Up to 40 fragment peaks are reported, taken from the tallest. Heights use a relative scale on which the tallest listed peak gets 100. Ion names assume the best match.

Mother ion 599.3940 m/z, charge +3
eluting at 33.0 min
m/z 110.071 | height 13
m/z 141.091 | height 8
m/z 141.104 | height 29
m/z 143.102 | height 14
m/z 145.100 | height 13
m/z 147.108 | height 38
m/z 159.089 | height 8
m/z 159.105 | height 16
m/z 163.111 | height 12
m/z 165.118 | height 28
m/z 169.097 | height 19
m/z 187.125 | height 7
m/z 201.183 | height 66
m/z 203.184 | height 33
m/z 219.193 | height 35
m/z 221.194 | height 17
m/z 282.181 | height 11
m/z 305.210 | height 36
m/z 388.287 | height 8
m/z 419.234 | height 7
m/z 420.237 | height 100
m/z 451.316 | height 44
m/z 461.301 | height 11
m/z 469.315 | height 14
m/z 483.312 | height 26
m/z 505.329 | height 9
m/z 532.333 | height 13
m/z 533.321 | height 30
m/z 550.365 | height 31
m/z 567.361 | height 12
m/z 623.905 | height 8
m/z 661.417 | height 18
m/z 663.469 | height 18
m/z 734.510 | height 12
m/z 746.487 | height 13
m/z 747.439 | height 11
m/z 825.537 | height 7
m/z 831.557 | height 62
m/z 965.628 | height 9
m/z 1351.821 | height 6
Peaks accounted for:
- 451.316: y1
- 663.469: y3
- 734.510: y4
- 831.557: y5
- 420.237: b1
- 533.321: b2
- 965.628: b3
- 483.312: b3^2
- 567.361: b5^2
- 623.905: b6^2
- 505.329: a2
- 282.181: internal PAI
- 305.210: intact tag
Leading candidate: (+304.21)-DLK(+304.21)PAIVK(+304.21)
Match confidence: 99%
Modifications: an iTRAQ 8-plex tag on the N-terminus, an iTRAQ 8-plex tag on K3 and an iTRAQ 8-plex tag on K8; Intensity explained: 43%; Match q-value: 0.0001; Precursor neutral mass: 1795.160 Da

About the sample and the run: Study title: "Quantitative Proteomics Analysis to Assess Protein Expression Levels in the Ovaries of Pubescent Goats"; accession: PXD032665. Organism of origin: Capra hircus. Experimental condition: strain: Anhui white goat; material: ovary; itraq mix: prepubertal and pubertal ovaries. Digestion enzyme: trypsin. The data come from Q Exactive HF.